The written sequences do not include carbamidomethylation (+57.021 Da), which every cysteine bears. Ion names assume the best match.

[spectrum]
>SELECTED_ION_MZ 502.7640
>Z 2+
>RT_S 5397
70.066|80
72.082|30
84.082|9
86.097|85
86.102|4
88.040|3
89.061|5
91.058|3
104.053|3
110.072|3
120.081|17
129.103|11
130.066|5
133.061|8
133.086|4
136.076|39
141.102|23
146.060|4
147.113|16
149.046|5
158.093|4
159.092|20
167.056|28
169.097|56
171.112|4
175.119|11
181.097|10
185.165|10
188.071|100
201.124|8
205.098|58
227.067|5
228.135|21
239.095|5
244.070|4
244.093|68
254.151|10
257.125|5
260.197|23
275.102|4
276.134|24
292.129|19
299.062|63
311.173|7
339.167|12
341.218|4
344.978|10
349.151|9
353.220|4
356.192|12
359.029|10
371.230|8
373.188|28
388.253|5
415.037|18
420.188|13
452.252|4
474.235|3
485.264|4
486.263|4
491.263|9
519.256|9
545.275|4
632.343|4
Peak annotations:
205.098: y1 +W
276.134: y2 +A
373.188: y3 +P
292.129: b2 +YQ
349.151: b3 +G
420.188: b4 +A
519.256: b5 +V
632.343: b6 +I
275.102: b2-NH3
491.263: a5
228.135: GAV internal
257.125: QGA internal
341.218: GAVI internal
356.192: QGAV internal
70.066: imm P
72.082: imm V
86.097: imm L/I
136.076: imm Y
159.092: imm W
Rank 1: YQGAVIPAW
Probability correct: 0.99
Elemental formula: C49H69N11O12 | Mass error: +0.7 ppm | Backbone bonds with an ion: 7 of 8 | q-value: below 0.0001 | Species: Paracoccus denitrificans | Observed mass: 1003.513 Da | Order taken from the database: Y1-Q2

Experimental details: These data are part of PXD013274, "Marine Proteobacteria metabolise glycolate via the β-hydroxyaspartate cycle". The biological material was derived from Paracoccus denitrificans PD1222. Sample details: strain: PD1222; material: cells; time: mid-exponential phase; extract: SDS lysate, tryptic peptides (SP3). Protein cleavage by trypsin. The spectra were recorded on Q Exactive.